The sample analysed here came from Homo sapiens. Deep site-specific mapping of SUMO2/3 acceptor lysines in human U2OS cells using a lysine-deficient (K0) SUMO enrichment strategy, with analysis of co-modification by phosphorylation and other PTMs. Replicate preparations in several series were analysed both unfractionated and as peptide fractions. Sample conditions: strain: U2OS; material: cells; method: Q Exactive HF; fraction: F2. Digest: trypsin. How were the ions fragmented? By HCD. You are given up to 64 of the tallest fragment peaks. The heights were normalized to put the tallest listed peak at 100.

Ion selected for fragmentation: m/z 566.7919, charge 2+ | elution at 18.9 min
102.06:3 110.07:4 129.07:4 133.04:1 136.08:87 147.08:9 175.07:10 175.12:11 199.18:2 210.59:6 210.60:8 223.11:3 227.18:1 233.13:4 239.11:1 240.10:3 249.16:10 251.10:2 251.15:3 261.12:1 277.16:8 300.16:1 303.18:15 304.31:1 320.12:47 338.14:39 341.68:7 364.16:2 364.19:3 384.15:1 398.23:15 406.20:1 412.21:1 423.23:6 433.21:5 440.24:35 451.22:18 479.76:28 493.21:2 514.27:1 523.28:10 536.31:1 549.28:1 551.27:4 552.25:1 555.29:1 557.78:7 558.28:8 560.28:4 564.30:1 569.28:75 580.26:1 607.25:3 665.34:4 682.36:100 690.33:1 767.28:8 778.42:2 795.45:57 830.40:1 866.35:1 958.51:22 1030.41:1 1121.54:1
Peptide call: SSYLIEHQR
Reliability: confident, 99%
Theoretical neutral mass: 1131.5673 Da
Mass error: +1.7 ppm
Intensity explained: 91%
Bond coverage: 8 of 8
Protein: Zinc finger protein 7 (ZNF7, P17097)
Species: Homo sapiens
Precursor neutral mass: 1131.569 Da
Stretches of unproven order: none
Peak labels: [(175.12, "y1"), (303.18, "y2"), (440.24, "y3"), (569.28, "y4"), (682.36, "y5"), (341.68, "y5++"), (795.45, "y6"), (398.23, "y6++"), (958.51, "y7"), (479.76, "y7++"), (523.28, "y8++"), (175.07, "b2"), (338.14, "b3"), (451.22, "b4"), (564.30, "b5"), (830.40, "b7"), (551.27, "y4-H2O"), (552.25, "y4-NH3"), (665.34, "y5-NH3"), (778.42, "y6-NH3"), (514.27, "y8-H2O++"), (320.12, "b3-H2O"), (433.21, "b4-H2O"), (147.08, "a2"), (423.23, "a4"), (536.31, "a5"), (557.78, "prec-H2O++"), (199.18, "internal LI-CO"), (223.11, "internal SY-CO"), (227.18, "internal LI"), (249.16, "internal YL-CO"), (251.10, "internal SY"), (277.16, "internal YL"), (364.19, "internal SYL"), (102.06, "Imm-E"), (110.07, "Imm-H"), (136.08, "Imm-Y"), (558.28, "prec-H2O++ isotope")]